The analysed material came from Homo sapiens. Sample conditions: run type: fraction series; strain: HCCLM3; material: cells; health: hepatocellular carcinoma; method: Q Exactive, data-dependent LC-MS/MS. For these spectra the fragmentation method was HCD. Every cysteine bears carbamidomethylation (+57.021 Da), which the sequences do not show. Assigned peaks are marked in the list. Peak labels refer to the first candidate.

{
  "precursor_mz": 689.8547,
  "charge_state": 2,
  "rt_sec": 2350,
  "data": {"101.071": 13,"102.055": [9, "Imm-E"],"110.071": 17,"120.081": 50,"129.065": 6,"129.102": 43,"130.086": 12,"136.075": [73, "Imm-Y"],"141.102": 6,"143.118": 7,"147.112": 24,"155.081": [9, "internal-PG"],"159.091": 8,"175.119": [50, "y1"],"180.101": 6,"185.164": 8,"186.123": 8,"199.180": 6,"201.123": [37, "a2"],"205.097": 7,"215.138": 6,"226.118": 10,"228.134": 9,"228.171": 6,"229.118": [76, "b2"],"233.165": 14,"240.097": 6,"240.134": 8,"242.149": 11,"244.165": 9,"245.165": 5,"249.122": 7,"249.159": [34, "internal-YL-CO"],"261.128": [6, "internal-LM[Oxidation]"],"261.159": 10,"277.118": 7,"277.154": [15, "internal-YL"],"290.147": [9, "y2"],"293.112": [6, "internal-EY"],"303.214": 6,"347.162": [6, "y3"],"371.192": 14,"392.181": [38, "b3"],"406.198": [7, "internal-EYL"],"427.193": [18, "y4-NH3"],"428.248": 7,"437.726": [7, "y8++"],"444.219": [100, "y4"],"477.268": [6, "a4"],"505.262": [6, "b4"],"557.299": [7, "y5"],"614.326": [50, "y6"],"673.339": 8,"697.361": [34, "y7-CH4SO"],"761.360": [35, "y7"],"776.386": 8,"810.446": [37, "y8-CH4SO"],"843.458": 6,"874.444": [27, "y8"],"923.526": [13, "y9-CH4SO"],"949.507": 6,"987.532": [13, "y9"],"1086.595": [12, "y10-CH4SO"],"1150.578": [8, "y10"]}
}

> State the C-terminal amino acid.
Arginine (R).

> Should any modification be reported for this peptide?
Yes, it has oxidation on M6.

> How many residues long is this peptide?
The peptide is 12 residues long.

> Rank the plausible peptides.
{"VEYLLM[Oxidation]GIPGDR": "99%"}

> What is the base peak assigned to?
At m/z 444.219: y4, corresponding to the last 4 residues (PGDR), charge 1+.